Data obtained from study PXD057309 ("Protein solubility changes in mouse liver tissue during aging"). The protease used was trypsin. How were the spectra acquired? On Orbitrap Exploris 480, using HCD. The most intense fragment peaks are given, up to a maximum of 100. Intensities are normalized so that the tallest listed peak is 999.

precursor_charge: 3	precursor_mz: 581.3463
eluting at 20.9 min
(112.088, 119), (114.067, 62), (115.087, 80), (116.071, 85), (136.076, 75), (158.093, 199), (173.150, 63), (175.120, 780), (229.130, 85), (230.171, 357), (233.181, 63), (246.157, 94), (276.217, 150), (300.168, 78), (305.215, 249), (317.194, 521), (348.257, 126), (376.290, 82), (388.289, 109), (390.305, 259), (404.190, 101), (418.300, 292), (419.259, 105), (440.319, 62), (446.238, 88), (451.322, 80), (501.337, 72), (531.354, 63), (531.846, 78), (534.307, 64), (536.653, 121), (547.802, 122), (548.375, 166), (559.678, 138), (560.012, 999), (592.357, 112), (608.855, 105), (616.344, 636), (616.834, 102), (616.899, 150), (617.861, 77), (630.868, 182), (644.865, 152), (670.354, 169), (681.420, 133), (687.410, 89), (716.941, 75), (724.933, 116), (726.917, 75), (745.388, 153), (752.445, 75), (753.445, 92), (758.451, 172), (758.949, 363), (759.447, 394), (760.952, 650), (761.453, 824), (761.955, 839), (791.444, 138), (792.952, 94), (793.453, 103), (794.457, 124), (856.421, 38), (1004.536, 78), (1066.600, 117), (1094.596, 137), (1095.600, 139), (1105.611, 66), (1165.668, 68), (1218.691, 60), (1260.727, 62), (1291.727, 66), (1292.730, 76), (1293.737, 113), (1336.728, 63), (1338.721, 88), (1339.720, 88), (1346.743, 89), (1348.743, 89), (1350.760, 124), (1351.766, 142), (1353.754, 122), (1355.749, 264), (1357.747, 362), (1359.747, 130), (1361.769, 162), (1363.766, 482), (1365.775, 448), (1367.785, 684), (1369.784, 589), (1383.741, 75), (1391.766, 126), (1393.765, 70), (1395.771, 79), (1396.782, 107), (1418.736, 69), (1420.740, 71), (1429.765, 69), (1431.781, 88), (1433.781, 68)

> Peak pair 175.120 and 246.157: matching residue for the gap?
Between the peaks lies a gap of 71.037, matching alanine (A), for which the residue mass is 71.037.

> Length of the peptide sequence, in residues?
10 residues in total.

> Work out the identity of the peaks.
y1 +R 175.120; y2 +A 246.157; y3 +A 317.194; y4 +E 446.238; y6 +GL 616.344; y7 +E 745.388; b1 +[TMTpro]-L 418.300; b5++ 592.357; y1-NH3 158.093; y2-NH3 229.130; y3-NH3 300.168; y9-CH4SO 1260.727; b2-CH4SO 501.337; a1 390.305; precursor-CH4SO+++ 560.012; immonium R-NH3 112.088; whole tag 305.215

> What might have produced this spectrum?
[TMTpro]-LM[Oxidation]K[TMTpro]EGLEAAR
P(correct): 99%
Also possible: none in contention

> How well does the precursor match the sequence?
Using the theoretical m/z of 581.3424, one obtains an error of +6.7 ppm.

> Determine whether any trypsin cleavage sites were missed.
The sequence shows 1: after K3.